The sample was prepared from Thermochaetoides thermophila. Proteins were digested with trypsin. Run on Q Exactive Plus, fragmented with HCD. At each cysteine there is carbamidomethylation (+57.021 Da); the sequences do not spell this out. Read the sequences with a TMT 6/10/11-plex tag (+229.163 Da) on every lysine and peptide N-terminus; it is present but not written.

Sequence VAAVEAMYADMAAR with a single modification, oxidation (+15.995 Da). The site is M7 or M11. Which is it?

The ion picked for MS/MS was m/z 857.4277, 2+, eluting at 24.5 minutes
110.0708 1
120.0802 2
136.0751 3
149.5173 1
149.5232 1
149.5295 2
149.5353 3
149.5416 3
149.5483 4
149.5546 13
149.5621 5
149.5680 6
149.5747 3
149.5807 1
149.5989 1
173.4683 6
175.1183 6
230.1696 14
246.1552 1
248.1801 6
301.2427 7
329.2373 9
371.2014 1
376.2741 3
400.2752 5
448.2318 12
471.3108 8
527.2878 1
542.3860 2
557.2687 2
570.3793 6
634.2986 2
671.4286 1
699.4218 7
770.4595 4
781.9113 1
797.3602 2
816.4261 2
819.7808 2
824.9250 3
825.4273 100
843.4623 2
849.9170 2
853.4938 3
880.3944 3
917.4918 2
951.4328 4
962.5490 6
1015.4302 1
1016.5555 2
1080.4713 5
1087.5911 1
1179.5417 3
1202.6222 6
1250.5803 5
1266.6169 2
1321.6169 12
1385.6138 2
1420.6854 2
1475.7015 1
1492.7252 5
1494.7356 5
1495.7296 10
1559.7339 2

It is M7, and not M11, that fits y4 at 448.2318, y7 at 797.3602 and b7 at 917.4918. The modified residue is M7: VAAVEAM(ox)YADMAAR.

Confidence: near certain, 99%
Matched peaks: immonium Y 136.0751, y1 175.1183, whole tag 230.1696, y2 246.1552, a1 301.2427, b1 329.2373, b2 400.2752, y4 448.2318, b3 471.3108, a4 542.3860, b4 570.3793, y6 634.2986, a5 671.4286, b5 699.4218, b6 770.4595, y7 797.3602, precursor-CH4SO++ 825.4273, b7-CH4SO 853.4938, y8-CH4SO 880.3944, b7 917.4918, y9-CH4SO 951.4328, y9 1015.4302, b8-CH4SO 1016.5555, y10-CH4SO 1080.4713, b9-CH4SO 1087.5911, y11-CH4SO 1179.5417, b10-CH4SO 1202.6222, y12-CH4SO 1250.5803, b10 1266.6169, y13-CH4SO 1321.6169, y13 1385.6138